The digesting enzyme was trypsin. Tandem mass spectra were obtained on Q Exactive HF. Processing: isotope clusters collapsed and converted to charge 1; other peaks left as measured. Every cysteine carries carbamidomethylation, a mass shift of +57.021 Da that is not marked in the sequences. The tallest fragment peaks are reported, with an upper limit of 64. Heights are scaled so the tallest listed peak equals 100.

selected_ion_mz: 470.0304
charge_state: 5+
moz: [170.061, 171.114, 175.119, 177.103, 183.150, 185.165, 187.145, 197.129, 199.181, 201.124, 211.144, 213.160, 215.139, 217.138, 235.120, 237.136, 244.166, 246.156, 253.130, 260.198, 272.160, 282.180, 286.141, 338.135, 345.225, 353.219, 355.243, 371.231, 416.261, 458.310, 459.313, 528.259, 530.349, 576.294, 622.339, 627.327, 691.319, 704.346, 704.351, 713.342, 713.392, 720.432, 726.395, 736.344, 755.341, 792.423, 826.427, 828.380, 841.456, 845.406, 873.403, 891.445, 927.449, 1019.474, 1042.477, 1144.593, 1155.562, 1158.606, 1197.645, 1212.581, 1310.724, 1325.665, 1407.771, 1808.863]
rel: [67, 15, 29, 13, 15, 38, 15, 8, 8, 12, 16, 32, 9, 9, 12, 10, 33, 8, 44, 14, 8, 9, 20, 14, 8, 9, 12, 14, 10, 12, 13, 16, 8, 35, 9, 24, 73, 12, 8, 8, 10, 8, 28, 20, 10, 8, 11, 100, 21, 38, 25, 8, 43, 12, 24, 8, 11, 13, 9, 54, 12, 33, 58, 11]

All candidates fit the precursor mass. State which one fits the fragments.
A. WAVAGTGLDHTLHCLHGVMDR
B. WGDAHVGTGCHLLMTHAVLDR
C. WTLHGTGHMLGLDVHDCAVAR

C, that is, WTLHGTGHMLGLDVHDCAVAR.

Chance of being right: 0.99
Peak labels: 175.119 = y1, 246.156 = y2, 286.141 = internal GLD, 345.225 = y3, 416.261 = y4, 576.294 = y5, 691.319 = y6, 828.380 = y7, 927.449 = y8, 1042.477 = y9, 1155.562 = y10, 1212.581 = y11, 1325.665 = y12, 1808.863 = y17